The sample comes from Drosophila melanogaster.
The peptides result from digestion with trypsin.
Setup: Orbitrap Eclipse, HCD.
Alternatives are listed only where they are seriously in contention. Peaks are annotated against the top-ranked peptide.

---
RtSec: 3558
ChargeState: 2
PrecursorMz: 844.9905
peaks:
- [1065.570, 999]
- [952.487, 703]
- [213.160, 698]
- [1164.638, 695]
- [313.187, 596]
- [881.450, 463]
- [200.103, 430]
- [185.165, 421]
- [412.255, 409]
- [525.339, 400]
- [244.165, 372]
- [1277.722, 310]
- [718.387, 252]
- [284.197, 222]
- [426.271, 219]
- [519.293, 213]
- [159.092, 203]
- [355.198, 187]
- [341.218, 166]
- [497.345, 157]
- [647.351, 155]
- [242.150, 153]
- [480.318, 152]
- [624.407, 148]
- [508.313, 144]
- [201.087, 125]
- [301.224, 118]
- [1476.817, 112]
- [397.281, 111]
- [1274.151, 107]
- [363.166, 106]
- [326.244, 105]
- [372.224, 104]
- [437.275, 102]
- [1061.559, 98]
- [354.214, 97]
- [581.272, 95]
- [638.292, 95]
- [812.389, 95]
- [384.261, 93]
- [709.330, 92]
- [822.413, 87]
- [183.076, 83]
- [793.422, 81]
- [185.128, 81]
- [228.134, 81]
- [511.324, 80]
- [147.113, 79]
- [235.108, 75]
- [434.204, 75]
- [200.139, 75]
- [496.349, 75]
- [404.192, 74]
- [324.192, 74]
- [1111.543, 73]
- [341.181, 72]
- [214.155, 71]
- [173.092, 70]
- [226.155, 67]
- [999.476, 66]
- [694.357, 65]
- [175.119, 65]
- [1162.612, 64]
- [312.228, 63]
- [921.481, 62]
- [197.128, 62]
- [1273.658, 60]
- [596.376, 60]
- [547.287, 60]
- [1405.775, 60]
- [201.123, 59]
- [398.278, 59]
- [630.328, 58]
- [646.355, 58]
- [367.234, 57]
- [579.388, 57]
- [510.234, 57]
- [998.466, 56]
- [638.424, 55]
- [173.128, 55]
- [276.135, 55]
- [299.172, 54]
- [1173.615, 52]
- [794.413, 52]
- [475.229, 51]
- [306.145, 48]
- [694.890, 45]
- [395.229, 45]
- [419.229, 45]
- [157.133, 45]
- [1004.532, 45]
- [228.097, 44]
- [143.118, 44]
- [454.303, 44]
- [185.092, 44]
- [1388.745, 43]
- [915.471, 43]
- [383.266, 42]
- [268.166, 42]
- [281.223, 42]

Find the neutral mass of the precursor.
Mass (neutral) 1687.966 Da, computed as (m/z − 1.00728) × 2.

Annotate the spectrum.
1065.570 = y9 | 952.487 = y8 | 213.160 = b2 | 1164.638 = y10 | 313.187 = internal LAQ | 881.450 = y7 | 200.103 = internal AQ | 185.165 = a2 | 412.255 = b4 | 525.339 = b5 | 244.165 = y2 | 1277.722 = y11 | 718.387 = y6 | 284.197 = b3 | 426.271 = internal LAQL | 519.293 = y4 | 355.198 = y3-NH3 | 341.218 = internal QLV | 497.345 = a5 | 647.351 = y5 | 242.150 = internal QL | 624.407 = b6 | 508.313 = b5-NH3 | 1476.817 = y13 | 397.281 = internal LVIA | 363.166 = internal YAQ | 326.244 = internal LVI | 372.224 = y3 | 354.214 = y3-H2O | 384.261 = a4 | 185.128 = internal LA | 147.113 = y1 | 235.108 = internal AY | 434.204 = internal AYAQ | 404.192 = internal QFQ | 214.155 = internal QL-CO | 226.155 = y2-H2O | 1405.775 = y12 | 630.328 = y5-NH3 | 510.234 = internal YAQF | 276.135 = internal QF | 475.229 = internal AQFQ | 306.145 = internal AYA | 395.229 = b4-NH3 | 419.229 = internal IAYA | 157.133 = internal LA-CO | 454.303 = internal QLVI | 1388.745 = y12-NH3

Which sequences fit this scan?
VLAQLVIAYAQFQPK
Chance of being right: 99%